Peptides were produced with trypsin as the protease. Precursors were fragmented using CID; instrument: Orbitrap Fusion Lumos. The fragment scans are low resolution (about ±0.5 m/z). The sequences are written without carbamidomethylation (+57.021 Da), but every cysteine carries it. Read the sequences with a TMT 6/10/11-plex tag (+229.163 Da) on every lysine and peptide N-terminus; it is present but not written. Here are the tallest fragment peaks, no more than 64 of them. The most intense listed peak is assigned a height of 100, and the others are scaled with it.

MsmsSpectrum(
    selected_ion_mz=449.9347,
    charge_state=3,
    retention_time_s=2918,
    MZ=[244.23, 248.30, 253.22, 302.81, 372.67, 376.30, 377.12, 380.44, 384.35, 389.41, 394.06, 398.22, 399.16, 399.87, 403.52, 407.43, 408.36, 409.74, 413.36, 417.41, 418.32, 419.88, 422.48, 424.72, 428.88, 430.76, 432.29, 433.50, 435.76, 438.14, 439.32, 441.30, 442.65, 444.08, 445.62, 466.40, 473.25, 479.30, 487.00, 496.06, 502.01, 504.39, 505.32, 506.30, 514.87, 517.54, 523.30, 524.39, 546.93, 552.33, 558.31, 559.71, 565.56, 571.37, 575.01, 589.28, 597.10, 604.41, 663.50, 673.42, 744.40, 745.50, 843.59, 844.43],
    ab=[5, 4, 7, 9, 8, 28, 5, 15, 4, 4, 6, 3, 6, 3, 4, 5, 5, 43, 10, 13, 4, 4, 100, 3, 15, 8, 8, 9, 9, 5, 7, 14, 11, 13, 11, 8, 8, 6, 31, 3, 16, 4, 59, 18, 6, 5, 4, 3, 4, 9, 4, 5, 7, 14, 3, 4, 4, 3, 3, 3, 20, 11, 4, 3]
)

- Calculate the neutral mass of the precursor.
  (m/z − 1.00728) × 3 = 1346.782 Da.

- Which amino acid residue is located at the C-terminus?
  Lysine (K)

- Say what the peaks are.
  302.81 = y(3)++ | 372.67 = b(5)++ | 376.30 = y(1) | 377.12 = y(1) 13C | 413.36 = b(6)-H2O++ | 417.41 = a(2) | 422.48 = b(6)++ | 487.00 = b(7)++ | 505.32 = y(2) | 506.30 = y(2) 13C | 558.31 = b(3) | 604.41 = y(3) | 673.42 = b(4) | 744.40 = b(5) | 745.50 = b(5) 13C | 843.59 = b(6)

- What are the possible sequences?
  QSLDAVEK
Estimated probability: 85%

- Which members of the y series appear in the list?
  y1, y2 and y3.